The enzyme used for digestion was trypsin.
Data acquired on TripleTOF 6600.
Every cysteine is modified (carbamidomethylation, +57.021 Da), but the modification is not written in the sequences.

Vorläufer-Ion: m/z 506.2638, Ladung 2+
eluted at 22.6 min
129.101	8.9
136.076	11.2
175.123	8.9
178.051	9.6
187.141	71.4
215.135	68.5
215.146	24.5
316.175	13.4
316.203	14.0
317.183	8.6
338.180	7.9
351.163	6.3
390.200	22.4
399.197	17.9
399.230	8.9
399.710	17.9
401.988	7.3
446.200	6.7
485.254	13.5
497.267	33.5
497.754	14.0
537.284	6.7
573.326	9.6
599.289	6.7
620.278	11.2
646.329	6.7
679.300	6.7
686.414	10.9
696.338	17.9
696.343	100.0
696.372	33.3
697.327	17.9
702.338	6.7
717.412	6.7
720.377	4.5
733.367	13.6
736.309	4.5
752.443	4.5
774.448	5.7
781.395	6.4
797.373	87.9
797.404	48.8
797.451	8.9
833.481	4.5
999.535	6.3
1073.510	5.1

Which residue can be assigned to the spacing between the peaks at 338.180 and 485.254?
They sit 147.074 apart, and that matches phenylalanine (F) (residue mass 147.068).

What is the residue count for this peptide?
Its length is 8 residues.

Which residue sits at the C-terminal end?
R (arginine).

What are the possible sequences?
1. TLTPNFYR | 95%

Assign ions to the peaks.
- imm Y, 136.076
- a2, 187.141
- b2, 215.135
- y2, 338.180
- y6-H2O 2+, 390.200
- y6 2+, 399.197
- y3, 485.254
- p-H2O 2+, 497.267
- p-NH3 2+, 497.754
- y4, 599.289
- y5, 696.343
- y6, 797.404

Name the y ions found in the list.
y2, y3, y4, y5 and y6.

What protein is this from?
Ras family protein (T265_13575, A0A074ZYT4), residues 85 to 92; it is shared, with other genes numbering 1.

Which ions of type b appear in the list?
b2.